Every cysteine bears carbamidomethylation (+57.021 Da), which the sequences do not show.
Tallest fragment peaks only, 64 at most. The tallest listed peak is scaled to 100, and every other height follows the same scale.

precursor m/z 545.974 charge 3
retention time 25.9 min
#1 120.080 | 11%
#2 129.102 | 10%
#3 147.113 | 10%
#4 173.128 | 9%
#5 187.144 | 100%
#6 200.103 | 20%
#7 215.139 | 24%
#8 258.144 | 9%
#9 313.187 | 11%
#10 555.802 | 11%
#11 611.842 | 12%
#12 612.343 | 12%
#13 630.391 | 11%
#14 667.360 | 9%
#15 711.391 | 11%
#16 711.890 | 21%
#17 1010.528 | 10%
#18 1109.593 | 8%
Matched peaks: 147.113 y1 +K | 1010.528 y9 | 1109.593 y10 +V | 611.842 y11++ +L | 711.391 y13++ +AQ | 215.139 b2 +TI | 129.102 y1-H2O | 258.144 y2-H2O | 667.360 y12-NH3++ | 187.144 a2 | 200.103 int(AQ) | 313.187 int(IAQ) | 612.343 y11++ isotope
Candidates:
- TIAQLVENHGLAIEK	90%
Modified residues: none | Formula: C72H122N20O23 | Bonds covered: 5 of 14

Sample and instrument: Experimental condition: material: biological traces on historical clothing; extract: SDS-PAGE single band, trypsin digest. Peptides were produced with trypsin as the protease. MS used: Orbitrap Astral.